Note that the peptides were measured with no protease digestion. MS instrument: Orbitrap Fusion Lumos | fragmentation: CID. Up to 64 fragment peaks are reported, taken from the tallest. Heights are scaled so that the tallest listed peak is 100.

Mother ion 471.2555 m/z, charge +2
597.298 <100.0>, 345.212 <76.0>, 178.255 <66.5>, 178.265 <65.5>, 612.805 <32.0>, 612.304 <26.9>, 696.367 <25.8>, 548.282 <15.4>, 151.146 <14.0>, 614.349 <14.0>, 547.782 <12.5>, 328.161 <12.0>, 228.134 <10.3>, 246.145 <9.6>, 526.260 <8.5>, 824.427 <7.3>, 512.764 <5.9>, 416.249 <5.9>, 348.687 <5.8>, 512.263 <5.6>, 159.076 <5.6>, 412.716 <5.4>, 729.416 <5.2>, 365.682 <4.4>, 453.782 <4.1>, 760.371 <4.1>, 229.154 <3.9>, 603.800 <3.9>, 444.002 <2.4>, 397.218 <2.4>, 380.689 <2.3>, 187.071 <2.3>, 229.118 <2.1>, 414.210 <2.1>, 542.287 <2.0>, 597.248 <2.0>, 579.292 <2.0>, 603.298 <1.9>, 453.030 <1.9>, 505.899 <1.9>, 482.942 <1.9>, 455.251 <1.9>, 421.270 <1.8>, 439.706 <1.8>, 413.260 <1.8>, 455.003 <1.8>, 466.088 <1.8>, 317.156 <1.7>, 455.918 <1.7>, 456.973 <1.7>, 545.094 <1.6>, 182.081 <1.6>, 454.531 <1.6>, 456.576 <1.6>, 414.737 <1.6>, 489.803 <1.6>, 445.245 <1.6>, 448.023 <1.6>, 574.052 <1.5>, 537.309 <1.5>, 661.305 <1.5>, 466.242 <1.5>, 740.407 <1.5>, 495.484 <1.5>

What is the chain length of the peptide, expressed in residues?
The peptide has 9 residues.

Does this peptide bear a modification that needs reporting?
No reportable modification.

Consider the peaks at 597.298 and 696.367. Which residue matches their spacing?
That is a gap of 99.069, so it matches valine (V) (residue mass 99.068).

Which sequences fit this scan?
AQQPTAVQV
Confidence in the match: almost certain, 99%

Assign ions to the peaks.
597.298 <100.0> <b6>, 345.212 <76.0> <y3>, 178.255 <66.5> <?>, 178.265 <65.5> <?>, 612.805 <32.0> <?>, 612.304 <26.9> <?>, 696.367 <25.8> <b7>, 548.282 <15.4> <?>, 151.146 <14.0> <?>, 614.349 <14.0> <y6>, 547.782 <12.5> <?>, 328.161 <12.0> <b3>, 228.134 <10.3> <y2-H2O>, 246.145 <9.6> <y2>, 526.260 <8.5> <b5>, 824.427 <7.3> <b8>, 512.764 <5.9> <?>, 416.249 <5.9> <y4>, 348.687 <5.8> <?>, 512.263 <5.6> <?>, 159.076 <5.6> <?>, 412.716 <5.4> <?>, 729.416 <5.2> <?>, 365.682 <4.4> <?>, 453.782 <4.1> <?>, 760.371 <4.1> <?>, 229.154 <3.9> <?>, 603.800 <3.9> <?>, 444.002 <2.4> <?>, 397.218 <2.4> <?>, 380.689 <2.3> <?>, 187.071 <2.3> <?>, 229.118 <2.1> <y2-NH3>, 414.210 <2.1> <?>, 542.287 <2.0> <?>, 597.248 <2.0> <?>, 579.292 <2.0> <b6-H2O>, 603.298 <1.9> <?>, 453.030 <1.9> <?>, 505.899 <1.9> <?>, 482.942 <1.9> <?>, 455.251 <1.9> <?>, 421.270 <1.8> <?>, 439.706 <1.8> <?>, 413.260 <1.8> <?>, 455.003 <1.8> <?>, 466.088 <1.8> <?>, 317.156 <1.7> <?>, 455.918 <1.7> <?>, 456.973 <1.7> <?>, 545.094 <1.6> <?>, 182.081 <1.6> <?>, 454.531 <1.6> <?>, 456.576 <1.6> <?>, 414.737 <1.6> <?>, 489.803 <1.6> <?>, 445.245 <1.6> <?>, 448.023 <1.6> <?>, 574.052 <1.5> <?>, 537.309 <1.5> <?>, 661.305 <1.5> <?>, 466.242 <1.5> <?>, 740.407 <1.5> <?>, 495.484 <1.5> <?>

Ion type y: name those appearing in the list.
y2, y3, y4 and y6.

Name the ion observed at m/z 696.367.
The peak at m/z 696.367 comes from b7, that is, the first 7 residues (AQQPTAV), charge 1+.